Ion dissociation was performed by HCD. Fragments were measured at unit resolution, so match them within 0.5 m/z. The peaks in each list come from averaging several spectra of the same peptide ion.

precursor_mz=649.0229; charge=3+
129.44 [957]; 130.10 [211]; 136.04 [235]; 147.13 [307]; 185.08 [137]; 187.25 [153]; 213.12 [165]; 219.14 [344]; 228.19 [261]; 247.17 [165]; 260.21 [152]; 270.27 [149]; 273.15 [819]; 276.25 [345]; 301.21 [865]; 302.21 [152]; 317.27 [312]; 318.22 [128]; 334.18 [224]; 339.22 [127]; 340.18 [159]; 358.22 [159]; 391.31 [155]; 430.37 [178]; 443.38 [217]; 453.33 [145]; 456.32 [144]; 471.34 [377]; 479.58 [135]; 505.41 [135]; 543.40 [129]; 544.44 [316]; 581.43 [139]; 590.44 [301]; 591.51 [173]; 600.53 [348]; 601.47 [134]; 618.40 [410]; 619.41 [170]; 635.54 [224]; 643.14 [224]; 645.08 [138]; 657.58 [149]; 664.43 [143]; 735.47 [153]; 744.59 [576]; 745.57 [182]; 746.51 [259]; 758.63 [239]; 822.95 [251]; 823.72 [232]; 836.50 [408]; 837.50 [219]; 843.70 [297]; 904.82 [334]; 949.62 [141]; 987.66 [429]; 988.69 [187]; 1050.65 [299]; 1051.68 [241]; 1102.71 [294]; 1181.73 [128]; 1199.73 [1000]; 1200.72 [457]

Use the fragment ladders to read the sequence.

Precursor record: m/z 649.0229 | charge 3+ | neutral mass 1944.047 Da.

From a start of water plus a proton (19.018), the y ions read from the C-terminal end:
y1 147.13: +128.11 = K/Q
y2 260.21: +113.08 = L/I
y3 317.27: +57.06 = G
y4 430.37: +113.10 = L/I
y5 544.44: +114.07 = N
y6 657.58: +113.14 = L/I
y7 744.59: +87.01 = S
y? 987.66: +243.07 = a gap consistent with D + K/Q, or E + N, or G + W, or R + S
y? 1199.73: +212.07 = a gap consistent with D + P, or L/I + V
The whole peptide (MH+) lies 745.32 above the last y ion, matching an open gap

b ladder from the N-terminus, baseline proton = 1.007:
b2 301.21: +300.20 = a gap consistent with H + Y, or N + W
b3 358.22: +57.01 = G
b4 471.34: +113.12 = L/I
b5 618.40: +147.06 = F
b6 746.51: +128.11 = K/Q

Reading, N- to C-terminus: (300.20 Da)GLF(K/Q)(212.07 Da)(243.07 Da)SLNLGL(K/Q) (unresolved stretches are given as masses). L = Leu or Ile.

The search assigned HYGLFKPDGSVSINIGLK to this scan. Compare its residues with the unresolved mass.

- HY: calculated 300.122, observed 300.20
- PD: calculated 212.080, observed 212.07
- GSV: calculated 243.122, observed 243.07
Peptide mass: 1944.047 Da (calculated).

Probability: 0.99
Assigned peaks: Imm-Y = 136.04, y1 = 147.13, y2 = 260.21, a2 = 273.15, b2 = 301.21, y3 = 317.27, b3-H2O = 340.18, b3 = 358.22, y4 = 430.37, a4 or y13+++ = 443.38, b4-H2O = 453.33, b4 = 471.34, y5 = 544.44, a5 = 590.44, y12++ = 600.53, b5 = 618.40, b5 M+1 = 619.41, prec-H2O+++ = 643.14, b12++ = 645.08, y6 = 657.58, y13++ = 664.43, y7 = 744.59, y7 M+1 = 745.57, b6 = 746.51, b14++ = 758.63, y16++ = 822.95, y8 or b16++ = 843.70, y17++ = 904.82, y10 = 987.66, y10 M+1 = 988.69, y11 or b10 = 1102.71, y12-H2O = 1181.73, y12 = 1199.73, y12 M+1 = 1200.72